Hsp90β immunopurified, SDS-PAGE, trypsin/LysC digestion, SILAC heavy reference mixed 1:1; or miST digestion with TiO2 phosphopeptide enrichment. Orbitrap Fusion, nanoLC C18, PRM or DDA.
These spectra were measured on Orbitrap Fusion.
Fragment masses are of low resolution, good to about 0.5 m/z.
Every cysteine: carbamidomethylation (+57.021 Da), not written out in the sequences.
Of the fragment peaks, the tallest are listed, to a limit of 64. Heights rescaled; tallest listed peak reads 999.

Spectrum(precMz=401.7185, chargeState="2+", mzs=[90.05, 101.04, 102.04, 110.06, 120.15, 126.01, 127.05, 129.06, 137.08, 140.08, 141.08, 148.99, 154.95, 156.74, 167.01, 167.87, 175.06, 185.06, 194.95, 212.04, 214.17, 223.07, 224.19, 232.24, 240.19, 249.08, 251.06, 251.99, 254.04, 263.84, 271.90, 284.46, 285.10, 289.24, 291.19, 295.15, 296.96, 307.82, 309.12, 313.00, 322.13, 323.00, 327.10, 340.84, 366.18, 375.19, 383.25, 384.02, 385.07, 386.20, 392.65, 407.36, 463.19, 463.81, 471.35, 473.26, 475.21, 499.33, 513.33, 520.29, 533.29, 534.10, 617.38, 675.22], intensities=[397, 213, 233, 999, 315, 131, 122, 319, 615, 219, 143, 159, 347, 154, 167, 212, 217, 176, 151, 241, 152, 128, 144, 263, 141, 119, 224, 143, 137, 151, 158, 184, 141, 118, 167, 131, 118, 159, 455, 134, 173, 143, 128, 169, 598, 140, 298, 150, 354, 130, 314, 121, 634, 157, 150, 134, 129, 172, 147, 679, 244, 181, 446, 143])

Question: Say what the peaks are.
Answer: 154.95 y1 +K[Label:13C(6)15N(2)] | 309.12 y3 +GP | 366.18 y4 +G | 463.19 y5 +P | 232.24 y5²⁺ | 520.29 y6 +G | 617.38 y7 +P | 137.08 y1-H2O | 322.13 b4-H2O | 101.04 a1 | 392.65 parent-H2O²⁺

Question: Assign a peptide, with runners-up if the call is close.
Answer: QGPGPGGPK[Label:13C(6)15N(2)]
P(correct): 99%